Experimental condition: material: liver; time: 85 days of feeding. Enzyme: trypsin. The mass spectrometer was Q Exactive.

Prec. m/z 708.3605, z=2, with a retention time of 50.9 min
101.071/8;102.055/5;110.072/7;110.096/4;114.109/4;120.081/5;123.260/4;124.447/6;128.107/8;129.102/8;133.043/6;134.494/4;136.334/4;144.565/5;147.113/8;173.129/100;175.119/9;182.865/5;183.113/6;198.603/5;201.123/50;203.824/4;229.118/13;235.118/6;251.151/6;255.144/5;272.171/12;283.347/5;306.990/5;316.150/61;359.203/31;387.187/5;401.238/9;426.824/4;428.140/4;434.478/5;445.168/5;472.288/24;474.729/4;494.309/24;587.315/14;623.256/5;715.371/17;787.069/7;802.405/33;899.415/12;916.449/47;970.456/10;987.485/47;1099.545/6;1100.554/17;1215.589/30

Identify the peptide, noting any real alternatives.
TVDLANSQDISPR 0.99

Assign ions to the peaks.
- immonium Q, 101.071
- a(2)+, 173.129
- y(1)+, 175.119
- b(2)-H2O+, 183.113
- b(2)+, 201.123
- internal DL, 229.118
- y(2)-NH3+, 255.144
- y(2)+, 272.171
- b(3)+, 316.150
- y(3)+, 359.203
- internal NSQD, 445.168
- y(4)+, 472.288
- y(5)+, 587.315
- y(6)+, 715.371
- y(7)+, 802.405
- y(8)-NH3+, 899.415
- y(8)+, 916.449
- y(9)-NH3+, 970.456
- y(9)+, 987.485
- y(11)+, 1215.589